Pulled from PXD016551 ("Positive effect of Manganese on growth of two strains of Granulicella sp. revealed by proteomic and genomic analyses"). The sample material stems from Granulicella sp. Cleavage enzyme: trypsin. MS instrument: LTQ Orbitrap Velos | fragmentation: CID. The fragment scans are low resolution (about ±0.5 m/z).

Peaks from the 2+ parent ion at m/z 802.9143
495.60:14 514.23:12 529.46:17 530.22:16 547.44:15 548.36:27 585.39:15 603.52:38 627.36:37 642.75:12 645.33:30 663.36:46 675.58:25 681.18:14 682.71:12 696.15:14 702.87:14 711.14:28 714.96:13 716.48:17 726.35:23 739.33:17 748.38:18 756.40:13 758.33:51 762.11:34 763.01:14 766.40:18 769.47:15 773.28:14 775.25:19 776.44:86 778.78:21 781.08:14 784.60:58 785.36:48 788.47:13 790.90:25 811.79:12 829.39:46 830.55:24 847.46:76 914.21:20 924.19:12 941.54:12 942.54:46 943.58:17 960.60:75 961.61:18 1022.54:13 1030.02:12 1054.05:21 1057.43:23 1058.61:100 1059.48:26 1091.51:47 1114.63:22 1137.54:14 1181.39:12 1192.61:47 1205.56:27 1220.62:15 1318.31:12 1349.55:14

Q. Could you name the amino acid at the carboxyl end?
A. Lysine (K).

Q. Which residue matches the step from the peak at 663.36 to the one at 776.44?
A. Here the gap is 113.08, a match for leucine or isoleucine (L/I) with its residue mass of 113.08.

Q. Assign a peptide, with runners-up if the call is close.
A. LIDATMIAIDGTENK [high, 99%]

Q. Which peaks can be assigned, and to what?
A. 548.36 (y5), 663.36 (y6 +D), 776.44 (y7 +I), 847.46 (y8 +A), 960.60 (y9 +I), 1091.51 (y10 +M), 1192.61 (y11 +T), 514.23 (b5), 645.33 (b6 +M), 758.33 (b7 +I), 829.39 (b8 +A), 942.54 (b9 +I), 1057.43 (b10 +D), 1114.63 (b11 +G), 627.36 (b6-H2O), 830.55 (b8 isotope), 943.58 (b9 isotope), 961.61 (y9 isotope)

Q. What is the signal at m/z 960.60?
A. That peak, m/z 960.60, is y9: the last 9 residues (IAIDGTENK), charge 1+.

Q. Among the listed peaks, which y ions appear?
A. y5, y6, y7, y8, y9, y10 and y11.

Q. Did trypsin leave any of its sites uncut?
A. No, none.

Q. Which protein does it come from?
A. Enolase (eno, A0A7W7ZDN5, Granulicella aggregans), residues 89 to 103.